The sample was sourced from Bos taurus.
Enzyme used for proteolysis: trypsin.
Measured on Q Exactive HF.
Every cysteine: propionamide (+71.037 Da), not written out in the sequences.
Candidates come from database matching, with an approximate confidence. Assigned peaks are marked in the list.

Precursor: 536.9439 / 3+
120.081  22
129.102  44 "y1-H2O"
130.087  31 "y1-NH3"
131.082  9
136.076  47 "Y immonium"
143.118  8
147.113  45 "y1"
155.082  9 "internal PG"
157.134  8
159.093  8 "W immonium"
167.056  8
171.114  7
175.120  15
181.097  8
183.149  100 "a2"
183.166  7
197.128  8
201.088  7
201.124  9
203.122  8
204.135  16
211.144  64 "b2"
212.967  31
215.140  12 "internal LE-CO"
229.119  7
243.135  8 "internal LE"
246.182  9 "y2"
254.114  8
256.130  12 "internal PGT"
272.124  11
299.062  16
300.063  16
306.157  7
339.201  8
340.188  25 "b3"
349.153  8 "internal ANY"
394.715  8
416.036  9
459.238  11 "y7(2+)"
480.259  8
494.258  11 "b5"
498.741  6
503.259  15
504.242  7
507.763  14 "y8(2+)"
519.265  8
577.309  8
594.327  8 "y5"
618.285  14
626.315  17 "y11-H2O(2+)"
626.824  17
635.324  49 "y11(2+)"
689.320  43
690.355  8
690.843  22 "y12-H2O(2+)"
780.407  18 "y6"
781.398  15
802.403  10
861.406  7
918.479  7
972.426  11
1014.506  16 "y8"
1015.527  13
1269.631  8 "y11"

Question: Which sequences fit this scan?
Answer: PLEPGTPHWANYVK (almost certain)

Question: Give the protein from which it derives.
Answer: Galactokinase (GALK1, A6H768), residues 98 to 111.

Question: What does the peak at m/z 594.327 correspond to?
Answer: m/z 594.327 is labelled y5, which refers to the last 5 residues (ANYVK), charge 1+.

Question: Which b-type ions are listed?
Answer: b2, b3 and b5.

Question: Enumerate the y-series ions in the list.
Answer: y1, y2, y5, y6, y7, y8 and y11.